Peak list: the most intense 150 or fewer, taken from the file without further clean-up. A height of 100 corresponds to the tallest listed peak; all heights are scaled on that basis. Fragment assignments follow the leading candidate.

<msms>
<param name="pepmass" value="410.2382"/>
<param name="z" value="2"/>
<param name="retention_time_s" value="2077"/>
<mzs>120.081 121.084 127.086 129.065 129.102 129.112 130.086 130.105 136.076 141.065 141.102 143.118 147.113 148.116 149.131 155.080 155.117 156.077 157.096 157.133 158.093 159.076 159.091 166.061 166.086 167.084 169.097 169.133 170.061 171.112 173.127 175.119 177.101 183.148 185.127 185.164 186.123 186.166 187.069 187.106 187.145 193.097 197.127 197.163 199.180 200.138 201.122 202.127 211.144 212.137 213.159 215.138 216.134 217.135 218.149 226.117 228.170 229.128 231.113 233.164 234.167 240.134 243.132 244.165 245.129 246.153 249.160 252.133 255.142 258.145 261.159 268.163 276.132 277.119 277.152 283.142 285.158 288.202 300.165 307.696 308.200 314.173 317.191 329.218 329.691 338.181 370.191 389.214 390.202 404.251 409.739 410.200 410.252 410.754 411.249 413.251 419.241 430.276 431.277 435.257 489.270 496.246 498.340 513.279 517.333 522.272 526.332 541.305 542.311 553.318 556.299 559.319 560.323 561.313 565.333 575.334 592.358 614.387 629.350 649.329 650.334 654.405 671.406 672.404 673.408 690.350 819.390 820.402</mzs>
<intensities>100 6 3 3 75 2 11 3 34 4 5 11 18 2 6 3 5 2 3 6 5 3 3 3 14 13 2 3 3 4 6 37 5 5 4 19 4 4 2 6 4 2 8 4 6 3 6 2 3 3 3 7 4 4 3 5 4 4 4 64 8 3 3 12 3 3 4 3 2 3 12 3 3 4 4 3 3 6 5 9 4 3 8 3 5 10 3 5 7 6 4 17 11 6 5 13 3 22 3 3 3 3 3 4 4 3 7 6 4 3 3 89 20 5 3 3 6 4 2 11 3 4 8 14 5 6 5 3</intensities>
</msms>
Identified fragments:
  175.119 y1
  246.153 y2
  317.191 y3
  430.276 y4
  559.319 y5
  672.404 y6
  261.159 b2
  390.202 b3
  158.093 y1-NH3
  229.128 y2-NH3
  300.165 y3-NH3
  413.251 y4-NH3
  541.305 y5-H2O
  233.164 a2
  157.133 internal IA-CO
  185.127 internal IA
  215.138 internal IE-CO
  243.132 internal IE
  120.081 imm. F
  129.112 imm. R
  121.084 imm. F+i
  234.167 a2+i
  431.277 y4+i
  542.311 y5-H2O+i
  560.323 y5+i
  673.408 y6+i
Interpretation: FIEIAAR
P(correct): 95%
Calculated mass: 818.4650 Da | Mass error: -3.9 ppm | Share of listed intensity explained: 43% | Backbone bonds with an ion: 6 of 6 | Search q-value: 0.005 | Source protein: Heterogeneous nuclear ribonucleoprotein U (HNRNPU, Q00839) | Protein's organism: Homo sapiens | Order taken from the database: none

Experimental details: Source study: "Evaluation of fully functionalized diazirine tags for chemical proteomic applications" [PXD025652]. The biological source of the sample is Homo sapiens. The proteins were cleaved with trypsin. For these measurements the instrument was Orbitrap Fusion Lumos and fragmentation was done by HCD.